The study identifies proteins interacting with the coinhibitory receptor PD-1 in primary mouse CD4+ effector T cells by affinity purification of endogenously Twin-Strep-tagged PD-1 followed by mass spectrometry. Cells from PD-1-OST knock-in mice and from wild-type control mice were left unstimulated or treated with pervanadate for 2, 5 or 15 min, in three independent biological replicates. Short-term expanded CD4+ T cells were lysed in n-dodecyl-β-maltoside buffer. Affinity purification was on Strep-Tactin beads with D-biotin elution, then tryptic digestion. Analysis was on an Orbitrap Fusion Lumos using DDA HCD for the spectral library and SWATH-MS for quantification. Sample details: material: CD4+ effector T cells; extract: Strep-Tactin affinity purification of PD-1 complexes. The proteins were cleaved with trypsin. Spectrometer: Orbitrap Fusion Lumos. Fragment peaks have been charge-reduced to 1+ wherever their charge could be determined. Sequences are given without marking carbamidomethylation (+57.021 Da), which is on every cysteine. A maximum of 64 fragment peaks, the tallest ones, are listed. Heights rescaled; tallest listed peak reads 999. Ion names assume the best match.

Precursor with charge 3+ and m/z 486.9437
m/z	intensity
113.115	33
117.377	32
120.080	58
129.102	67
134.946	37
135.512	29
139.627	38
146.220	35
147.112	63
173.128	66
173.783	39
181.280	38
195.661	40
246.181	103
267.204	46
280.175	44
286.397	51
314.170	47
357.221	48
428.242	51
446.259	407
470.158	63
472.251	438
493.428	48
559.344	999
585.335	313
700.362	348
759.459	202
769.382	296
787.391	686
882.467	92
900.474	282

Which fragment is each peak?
[(147.112, "y1"), (246.181, "y2"), (446.259, "y4"), (559.344, "y5"), (280.175, "y5^2+"), (759.459, "y7"), (357.221, "b3"), (472.251, "b4"), (585.335, "b5"), (700.362, "b6"), (787.391, "b7"), (900.474, "b8"), (129.102, "y1-H2O"), (769.382, "b7-H2O"), (882.467, "b8-H2O"), (314.170, "int IAE")]

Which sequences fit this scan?
RSLDLDSIIAEVK
Estimated probability: 99%

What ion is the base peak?
Peak at m/z 559.344, assigned y5: the last 5 residues (IAEVK), charge 1+.